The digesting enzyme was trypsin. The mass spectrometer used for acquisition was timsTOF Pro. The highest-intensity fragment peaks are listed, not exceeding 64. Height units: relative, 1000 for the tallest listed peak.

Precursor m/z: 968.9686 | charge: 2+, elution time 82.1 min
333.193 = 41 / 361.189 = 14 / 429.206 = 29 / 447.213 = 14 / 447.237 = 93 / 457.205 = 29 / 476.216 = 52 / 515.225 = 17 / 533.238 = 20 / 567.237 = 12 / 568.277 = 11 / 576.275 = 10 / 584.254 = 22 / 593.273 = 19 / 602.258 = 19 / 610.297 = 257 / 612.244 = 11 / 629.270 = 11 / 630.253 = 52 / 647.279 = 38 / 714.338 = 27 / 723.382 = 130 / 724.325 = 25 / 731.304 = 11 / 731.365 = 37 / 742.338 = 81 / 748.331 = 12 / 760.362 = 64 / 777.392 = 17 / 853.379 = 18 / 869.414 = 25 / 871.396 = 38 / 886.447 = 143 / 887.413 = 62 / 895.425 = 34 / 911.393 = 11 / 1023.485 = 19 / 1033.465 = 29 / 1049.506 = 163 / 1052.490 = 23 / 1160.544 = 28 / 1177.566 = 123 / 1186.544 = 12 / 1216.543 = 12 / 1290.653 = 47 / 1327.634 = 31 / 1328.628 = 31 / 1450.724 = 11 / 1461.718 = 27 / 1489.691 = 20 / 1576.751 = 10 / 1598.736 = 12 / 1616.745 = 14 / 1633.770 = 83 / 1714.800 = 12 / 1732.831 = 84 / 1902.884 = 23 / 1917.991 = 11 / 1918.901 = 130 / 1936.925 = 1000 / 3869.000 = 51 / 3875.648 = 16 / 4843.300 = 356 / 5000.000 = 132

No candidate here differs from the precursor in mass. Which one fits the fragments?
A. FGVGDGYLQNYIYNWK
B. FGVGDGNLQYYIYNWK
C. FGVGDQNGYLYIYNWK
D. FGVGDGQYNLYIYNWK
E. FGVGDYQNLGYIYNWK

Answer: B
b and y ions that find a matching peak: 15 for A, 20 for B, 14 for C, 15 for D and 14 for E.

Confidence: near certain, 99%
Ions assigned: p (1936.925), y4 (610.297), y7 (1049.506), y6 (886.447), y5 (723.382), y8 (1177.566), y3 (447.237), y14 (1732.831), y13 (1633.770), b8 (760.362), b5 (476.216), b7-NH3 (630.253), y9 (1290.653), y2 (333.193), b7 (647.279), b9-NH3 (871.396), y11(2+) (731.365), y15(2+) (895.425), b12+i (1328.628), b12 (1327.634), b10-H2O (1033.465), y8-NH3 (1160.544), y11 (1461.718), y6-NH3 (869.414), b6 (533.238), y4-NH3 (593.273), b6-H2O (515.225), y13-NH3 (1616.745), b4 (361.189), y14-H2O (1714.800), int LQYY (568.277), b7-H2O (629.270), y12 (1576.751)